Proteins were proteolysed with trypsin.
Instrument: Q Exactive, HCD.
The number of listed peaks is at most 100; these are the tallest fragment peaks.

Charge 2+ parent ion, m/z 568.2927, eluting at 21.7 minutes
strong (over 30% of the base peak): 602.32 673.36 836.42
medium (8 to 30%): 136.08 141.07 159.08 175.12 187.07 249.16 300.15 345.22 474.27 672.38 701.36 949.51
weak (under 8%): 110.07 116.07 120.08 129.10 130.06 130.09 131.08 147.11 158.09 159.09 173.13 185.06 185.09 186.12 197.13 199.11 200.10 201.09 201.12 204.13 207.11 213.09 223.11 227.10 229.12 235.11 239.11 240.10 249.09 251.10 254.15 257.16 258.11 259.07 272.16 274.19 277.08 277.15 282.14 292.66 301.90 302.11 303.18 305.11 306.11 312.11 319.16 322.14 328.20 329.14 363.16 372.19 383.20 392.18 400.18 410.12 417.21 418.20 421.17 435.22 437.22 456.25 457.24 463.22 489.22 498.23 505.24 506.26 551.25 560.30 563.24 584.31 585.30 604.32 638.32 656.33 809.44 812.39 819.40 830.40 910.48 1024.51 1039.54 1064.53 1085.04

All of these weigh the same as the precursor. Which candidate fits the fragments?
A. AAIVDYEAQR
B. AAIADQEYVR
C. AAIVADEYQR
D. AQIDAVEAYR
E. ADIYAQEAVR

E. Matched b and y ion counts: 3 for A, 3 for B, 3 for C, 3 for D and 12 for E.

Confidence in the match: 0.99
Labelled peaks: 673.36 [y6], 836.42 [y7], 602.32 [y5], 136.08 [Y immonium], 175.12 [y1], 300.15 [b3], 474.27 [y4], 187.07 [b2], 249.16 [internal IY-CO], 345.22 [y3], 159.08 [a2], 949.51 [y8], 201.12 [internal DI-CO], 585.30 [y5-NH3], 272.16 [a3], 235.11 [internal YA], 207.11 [internal YA-CO], 277.15 [internal IY], 274.19 [y2], 258.11 [internal QE], 819.40 [y7-NH3], 329.14 [internal AQE], 656.33 [y6-NH3], 584.31 [y5-H2O], 200.10 [internal AQ], 400.18 [internal AQEA], 1064.53 [y9], 158.09 [y1-NH3], 229.12 [internal DI], 392.18 [internal DIY], 257.16 [y2-NH3], 363.16 [internal YAQ], 463.22 [b4], 292.66 [y5-H2O++], 435.22 [a4], 328.20 [y3-NH3], 201.09 [internal EA], 282.14 [b3-H2O], 456.25 [y4-H2O], 457.24 [y4-NH3], 240.10 [internal QE-H2O]